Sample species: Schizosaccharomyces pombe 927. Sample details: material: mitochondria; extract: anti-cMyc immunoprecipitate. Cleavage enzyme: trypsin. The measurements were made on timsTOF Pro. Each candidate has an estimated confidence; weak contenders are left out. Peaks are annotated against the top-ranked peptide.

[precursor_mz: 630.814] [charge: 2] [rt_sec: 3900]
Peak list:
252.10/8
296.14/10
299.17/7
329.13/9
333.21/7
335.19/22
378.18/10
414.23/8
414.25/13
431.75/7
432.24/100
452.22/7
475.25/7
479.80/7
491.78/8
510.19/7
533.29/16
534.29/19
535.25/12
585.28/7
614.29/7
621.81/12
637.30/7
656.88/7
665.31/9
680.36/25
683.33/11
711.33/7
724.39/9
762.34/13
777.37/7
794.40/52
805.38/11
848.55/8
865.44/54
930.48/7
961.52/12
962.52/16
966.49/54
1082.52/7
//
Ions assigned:
m/z 335.19: y3+
m/z 378.18: b3-H2O+
m/z 414.23: y4-H2O+
m/z 432.24: y4+
m/z 533.29: y5+
m/z 621.81: prec-H2O++
m/z 680.36: y6+
m/z 777.37: y7-NH3+
m/z 794.40: y7+
m/z 865.44: y8+
m/z 966.49: y9+
Proposed sequence: FFTANFTPTSK [99%]
Theoretical neutral mass: 1259.6186 Da | Share of listed intensity explained: 58% | Bond coverage: 7 of 10 | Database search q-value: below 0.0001 | From protein: 1,3-beta-glucan synthase component bgs1 (bgs1, Q10287) | Organism: Schizosaccharomyces pombe | Precursor neutral mass: 1259.613 Da